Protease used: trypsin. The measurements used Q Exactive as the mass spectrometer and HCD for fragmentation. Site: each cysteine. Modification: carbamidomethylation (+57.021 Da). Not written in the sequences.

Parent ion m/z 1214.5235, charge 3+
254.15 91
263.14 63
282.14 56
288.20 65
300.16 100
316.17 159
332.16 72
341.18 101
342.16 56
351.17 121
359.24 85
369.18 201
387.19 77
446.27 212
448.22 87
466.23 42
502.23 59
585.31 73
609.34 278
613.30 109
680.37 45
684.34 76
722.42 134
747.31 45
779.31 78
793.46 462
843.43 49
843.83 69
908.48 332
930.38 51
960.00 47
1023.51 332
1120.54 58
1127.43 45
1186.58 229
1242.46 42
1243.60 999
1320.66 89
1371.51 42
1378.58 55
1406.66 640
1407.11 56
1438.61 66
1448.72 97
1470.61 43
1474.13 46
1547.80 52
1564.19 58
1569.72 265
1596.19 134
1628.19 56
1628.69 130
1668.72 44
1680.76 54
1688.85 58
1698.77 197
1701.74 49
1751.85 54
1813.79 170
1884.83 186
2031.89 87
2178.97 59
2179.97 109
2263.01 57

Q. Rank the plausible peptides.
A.
1. ELGSPFAGEM[+15.9949]SGHM[+15.9949]FFADEYYGYDDALYSALR	99%

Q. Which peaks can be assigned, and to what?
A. 288.20: y2 +LR, 359.24: y3 +A, 446.27: y4 +S, 609.34: y5 +Y, 722.42: y6 +L, 793.46: y7 +A, 908.48: y8 +D, 1023.51: y9 +D, 1186.58: y10 +Y, 1243.60: y11 +G, 1406.66: y12 +Y, 1569.72: y13 +Y, 1698.77: y14 +E, 1813.79: y15 +D, 1884.83: y16 +A, 2031.89: y17 +F, 2178.97: y18 +F, 1470.61: y25++, 1628.19: y28++ +PFA, 300.16: b3 +ELG, 387.19: b4 +S, 1680.76: y14-H2O, 1438.61: y25-CH4SO++, 1596.19: y28-CH4SO++, 282.14: b3-H2O, 369.18: b4-H2O, 466.23: b5-H2O, 613.30: b6-H2O, 684.34: b7-H2O, 316.17: int(PFA), 332.16: int(SPF), 502.23: int(PFAGE), 1628.69: y28++ isotope, 2179.97: y18 isotope